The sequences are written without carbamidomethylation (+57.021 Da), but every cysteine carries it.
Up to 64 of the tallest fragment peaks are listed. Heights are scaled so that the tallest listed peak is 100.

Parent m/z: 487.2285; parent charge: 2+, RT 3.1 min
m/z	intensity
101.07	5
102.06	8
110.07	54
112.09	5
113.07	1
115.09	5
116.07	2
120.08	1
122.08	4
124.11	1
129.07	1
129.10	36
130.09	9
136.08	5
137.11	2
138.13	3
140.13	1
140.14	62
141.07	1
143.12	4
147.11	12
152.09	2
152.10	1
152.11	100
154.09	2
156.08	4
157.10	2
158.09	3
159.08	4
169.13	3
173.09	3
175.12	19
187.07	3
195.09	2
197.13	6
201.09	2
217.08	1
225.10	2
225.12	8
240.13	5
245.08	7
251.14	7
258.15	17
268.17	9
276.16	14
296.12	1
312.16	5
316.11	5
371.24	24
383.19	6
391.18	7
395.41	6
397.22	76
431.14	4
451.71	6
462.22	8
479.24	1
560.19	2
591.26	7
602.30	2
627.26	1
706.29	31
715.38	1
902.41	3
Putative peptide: AK[+68.0262]DEADEK
Confidence in the match: secure, 99%
Precursor error: +2.5 ppm | Cleavages seen: 7 of 7 | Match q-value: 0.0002 | Protein: Small ribosomal subunit protein bS1 (rpsA, P0AG69) | Organism: Escherichia coli | Stretches of unproven order: none
Matched peaks:
101.07	5	?
102.06	8	E immonium
110.07	54	?
112.09	5	?
113.07	1	?
115.09	5	?
116.07	2	?
120.08	1	?
122.08	4	?
124.11	1	?
129.07	1	?
129.10	36	y1-H2O
130.09	9	y1-NH3
136.08	5	?
137.11	2	?
138.13	3	?
140.13	1	?
140.14	62	?
141.07	1	?
143.12	4	?
147.11	12	y1
152.09	2	?
152.10	1	?
152.11	100	?
154.09	2	?
156.08	4	?
157.10	2	?
158.09	3	?
159.08	4	?
169.13	3	?
173.09	3	?
175.12	19	?
187.07	3	?
195.09	2	?
197.13	6	?
201.09	2	?
217.08	1	?
225.10	2	?
225.12	8	?
240.13	5	?
245.08	7	?
251.14	7	b2-NH3
258.15	17	y2-H2O
268.17	9	b2
276.16	14	y2
296.12	1	?
312.16	5	?
316.11	5	int. DEA
371.24	24	?
383.19	6	b3
391.18	7	y3
395.41	6	?
397.22	76	?
431.14	4	int. DEAD
451.71	6	y7²⁺
462.22	8	y4
479.24	1	?
560.19	2	?
591.26	7	y5
602.30	2	?
627.26	1	?
706.29	31	y6
715.38	1	?
902.41	3	y7

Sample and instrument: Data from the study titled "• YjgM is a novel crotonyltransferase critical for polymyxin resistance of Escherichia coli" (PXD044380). The sample comes from Escherichia coli. Whole-cell protein digested with trypsin; crotonyl-lysine peptides enriched with anti-crotonyl resin; nanoLC on a 15 cm C18 column with a 40 min gradient; NSI Q Exactive Plus MS/MS. The sample: material: whole-cell protein; genotype: wild type; extract: crotonyl-lysine peptide enrichment. Peptides were generated by digestion with trypsin. Fragmentation = HCD.